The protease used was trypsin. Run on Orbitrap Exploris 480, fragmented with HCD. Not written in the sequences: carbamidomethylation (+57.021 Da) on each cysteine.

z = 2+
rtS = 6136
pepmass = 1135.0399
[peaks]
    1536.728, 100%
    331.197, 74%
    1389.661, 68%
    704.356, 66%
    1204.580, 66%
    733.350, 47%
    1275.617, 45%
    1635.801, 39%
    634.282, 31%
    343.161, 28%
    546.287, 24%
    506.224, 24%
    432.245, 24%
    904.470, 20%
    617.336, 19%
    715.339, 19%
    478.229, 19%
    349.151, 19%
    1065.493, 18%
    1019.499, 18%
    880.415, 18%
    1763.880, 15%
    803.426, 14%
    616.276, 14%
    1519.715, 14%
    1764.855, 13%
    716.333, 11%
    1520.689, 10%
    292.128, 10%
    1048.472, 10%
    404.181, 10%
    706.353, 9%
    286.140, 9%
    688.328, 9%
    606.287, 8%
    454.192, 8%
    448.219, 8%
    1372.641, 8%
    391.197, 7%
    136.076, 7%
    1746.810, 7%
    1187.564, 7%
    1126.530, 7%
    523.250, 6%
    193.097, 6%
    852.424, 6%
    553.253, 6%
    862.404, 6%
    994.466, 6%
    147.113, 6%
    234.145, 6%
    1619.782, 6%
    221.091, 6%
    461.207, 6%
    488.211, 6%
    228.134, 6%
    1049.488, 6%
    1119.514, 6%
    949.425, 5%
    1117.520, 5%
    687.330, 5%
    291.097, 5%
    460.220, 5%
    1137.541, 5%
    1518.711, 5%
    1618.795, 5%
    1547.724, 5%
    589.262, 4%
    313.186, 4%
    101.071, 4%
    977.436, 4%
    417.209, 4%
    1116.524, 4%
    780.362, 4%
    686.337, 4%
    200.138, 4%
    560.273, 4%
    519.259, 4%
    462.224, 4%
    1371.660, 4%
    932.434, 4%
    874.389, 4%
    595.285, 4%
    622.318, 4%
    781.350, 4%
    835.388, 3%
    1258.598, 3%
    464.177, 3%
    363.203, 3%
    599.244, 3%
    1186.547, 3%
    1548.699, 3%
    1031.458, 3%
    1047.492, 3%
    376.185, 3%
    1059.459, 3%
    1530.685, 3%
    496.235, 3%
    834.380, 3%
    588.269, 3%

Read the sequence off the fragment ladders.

Precursor m/z 1135.0399 at 2+ works out to 2268.065 Da neutral mass.

y series, C-terminal end first, starting from the mass of water plus a proton (19.018):
y1 147.113: +128.095 = K
y2 234.145: +87.032 = S
y3 331.197: +97.052 = P
y4 432.245: +101.048 = T
y5 546.287: +114.042 = N
y7 704.356: +158.069 = a gap (could be A + S, or G + T, in either order)
y8 803.426: +99.070 = V
y9 904.470: +101.044 = T
y10 1019.499: +115.029 = D
y12 1204.580: +185.081 = a gap (could be A + N, or G + Q, in either order)
y13 1275.617: +71.037 = A
y14 1389.661: +114.044 = N
y15 1536.728: +147.067 = F
y16 1635.801: +99.073 = V
Beyond the last y ion, up to the whole peptide (MH+): 633.27 = an unassigned stretch

b-ion series, N-terminus onward, starting at 1.007 (a proton):
b 286.140: +285.133 = a gap (could be E + R, or V + W, in either order)
b 343.161: +57.021 = G
b 506.224: +163.063 = Y
b 634.282: +128.058 = Q
b 733.350: +99.068 = V
b 880.415: +147.065 = F
b 994.466: +114.051 = N
b 1065.493: +71.027 = A

Partial sequence: [285.133]GYQVFNA[185.081]DTV[158.069]NTPSK.

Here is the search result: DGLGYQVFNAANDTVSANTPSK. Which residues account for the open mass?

- DGL: calculated 285.132, observed 285.133
- AN: calculated 185.080, observed 185.081
- SA: calculated 158.069, observed 158.069
Peptide mass: 2268.066 Da (calculated).

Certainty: 0.99
Ions assigned: 101.071 -> immonium Q, 136.076 -> immonium Y, 147.113 -> y1, 193.097 -> int. GY-CO, 200.138 -> int. QV-CO, 221.091 -> int. GY, 228.134 -> int. QV, 234.145 -> y2, 286.140 -> b3, 292.128 -> int. YQ, 313.186 -> y3-H2O, 331.197 -> y3, 343.161 -> b4, 349.151 -> int. GYQ, 391.197 -> int. YQV, 432.245 -> y4, 448.219 -> int. GYQV, 478.229 -> a5, 488.211 -> b5-H2O, 506.224 -> b5, 546.287 -> y5, 606.287 -> a6, 616.276 -> b6-H2O, 634.282 -> b6, 687.330 -> y7-NH3, 704.356 -> y7, 715.339 -> b7-H2O, 733.350 -> b7, 803.426 -> y8, 852.424 -> a8, 862.404 -> b8-H2O, 880.415 -> b8, 904.470 -> y9, 977.436 -> b9-NH3, 994.466 -> b9, 1019.499 -> y10, 1047.492 -> b10-H2O, 1048.472 -> b10-NH3, 1065.493 -> b10, 1116.524 -> y11-NH3, 1117.520 -> y11-NH3 M+1, 1119.514 -> b11-NH3, 1126.530 -> prec-NH3++, 1204.580 -> y12, 1258.598 -> y13-NH3, 1275.617 -> y13, 1371.660 -> y14-H2O, 1372.641 -> y14-NH3, 1389.661 -> y14, 1518.711 -> y15-H2O, 1519.715 -> y15-NH3, 1536.728 -> y15, 1547.724 -> b15-H2O, 1548.699 -> b15-NH3, 1635.801 -> y16